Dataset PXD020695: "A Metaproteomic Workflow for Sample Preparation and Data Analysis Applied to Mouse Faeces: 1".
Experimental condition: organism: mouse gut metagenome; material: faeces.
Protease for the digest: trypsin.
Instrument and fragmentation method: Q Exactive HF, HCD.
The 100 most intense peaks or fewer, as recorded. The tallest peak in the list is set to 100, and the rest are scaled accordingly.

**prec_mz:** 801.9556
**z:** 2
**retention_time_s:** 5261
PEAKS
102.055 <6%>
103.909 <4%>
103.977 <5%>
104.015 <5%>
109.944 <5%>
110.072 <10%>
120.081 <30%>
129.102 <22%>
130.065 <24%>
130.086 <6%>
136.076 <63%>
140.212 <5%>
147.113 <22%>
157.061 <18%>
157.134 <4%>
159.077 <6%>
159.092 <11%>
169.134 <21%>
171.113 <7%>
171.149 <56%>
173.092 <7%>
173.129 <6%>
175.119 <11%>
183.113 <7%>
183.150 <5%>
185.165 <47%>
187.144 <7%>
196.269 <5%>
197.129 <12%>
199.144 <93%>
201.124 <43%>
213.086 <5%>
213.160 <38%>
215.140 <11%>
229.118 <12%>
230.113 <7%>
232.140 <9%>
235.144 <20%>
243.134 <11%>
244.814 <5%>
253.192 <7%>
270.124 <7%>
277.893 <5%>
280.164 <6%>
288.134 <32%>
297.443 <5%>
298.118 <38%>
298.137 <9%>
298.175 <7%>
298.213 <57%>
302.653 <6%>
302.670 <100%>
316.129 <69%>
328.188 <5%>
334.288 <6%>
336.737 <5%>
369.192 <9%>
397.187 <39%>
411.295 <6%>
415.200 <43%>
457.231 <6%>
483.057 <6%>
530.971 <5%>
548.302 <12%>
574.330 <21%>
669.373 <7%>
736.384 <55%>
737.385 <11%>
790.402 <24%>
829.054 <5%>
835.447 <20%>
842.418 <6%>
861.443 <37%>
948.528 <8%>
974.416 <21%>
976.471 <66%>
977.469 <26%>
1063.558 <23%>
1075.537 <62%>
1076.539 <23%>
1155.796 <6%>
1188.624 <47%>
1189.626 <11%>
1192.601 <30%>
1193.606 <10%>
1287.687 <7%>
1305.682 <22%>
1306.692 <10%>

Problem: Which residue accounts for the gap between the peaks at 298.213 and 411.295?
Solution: It works out to 113.082, which fits leucine or isoleucine (L/I) (residue mass 113.084).

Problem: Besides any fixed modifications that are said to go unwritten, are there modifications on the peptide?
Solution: No modifications to list.

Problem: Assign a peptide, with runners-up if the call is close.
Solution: VVVIEDLVSTGGSSLK
Estimated probability: 99%

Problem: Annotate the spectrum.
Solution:
- y1, 147.113
- y6, 548.302
- y8, 736.384
- y9, 835.447
- y10, 948.528
- y11, 1063.558
- y12, 1192.601
- y13, 1305.682
- b2, 199.144
- b3, 298.213
- b4, 411.295
- y1-H2O, 129.102
- y1-NH3, 130.086
- y13-H2O, 1287.687
- a2, 171.149
- internal DLV, 328.188
- internal VIED, 457.231
- imm E, 102.055
- y8 M+1, 737.385
- y12 M+1, 1193.606
- y13 M+1, 1306.692
Looks chimeric with: EWVIVDATDQTLGR [z=2] - y1 175.119, y2 232.140, b2 316.129, y5 574.330, y7 790.402, y8 861.443, y9 976.471, y10 1075.537, y11 1188.624